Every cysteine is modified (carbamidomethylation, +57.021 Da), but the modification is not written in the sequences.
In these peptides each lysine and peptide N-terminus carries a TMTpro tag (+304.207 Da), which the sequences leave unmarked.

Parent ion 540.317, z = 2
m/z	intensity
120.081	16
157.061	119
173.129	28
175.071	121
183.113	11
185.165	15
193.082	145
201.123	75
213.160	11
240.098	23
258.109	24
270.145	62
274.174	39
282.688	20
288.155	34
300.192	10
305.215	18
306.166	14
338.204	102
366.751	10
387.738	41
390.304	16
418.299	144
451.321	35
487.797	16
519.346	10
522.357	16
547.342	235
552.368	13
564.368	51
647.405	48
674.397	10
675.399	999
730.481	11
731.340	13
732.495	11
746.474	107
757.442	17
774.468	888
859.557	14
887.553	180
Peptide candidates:
1. LEQVLSS (secure)
Modifications: only the fixed ones
Chemical formula: C41[13C]7H83N9[15N]2O16
Calculated mass: 1078.6195 Da
Intensity explained: 84%
Measured neutral mass: 1078.619 Da
Stretches of unproven order: none
Peak labels: LS-28 internal (173.129); y2-18 (175.071); LS-18 internal (183.113); VL-28 internal (185.165); y2 (193.082); LS internal (201.123); VL internal (213.160); EQ-18 internal (240.098); EQ internal (258.109); y3-18 (288.155); VLS internal (300.192); intact tag (305.215); y3 (306.166); a1 (390.304); b1 (418.299); a2 (519.346); b2 (547.342); a3 (647.405); b3 (675.399); a4 (746.474); b4-17 (757.442); b4 (774.468); a5 (859.557); b5 (887.553)

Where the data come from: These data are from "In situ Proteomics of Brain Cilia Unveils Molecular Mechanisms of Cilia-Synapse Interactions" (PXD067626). organism=Mus musculus. Recorded for this sample: extract: streptavidin-enriched biotinylated proteins; fraction: fraction 5. The peptides come from proteins digested with trypsin. The method of fragmentation was HCD.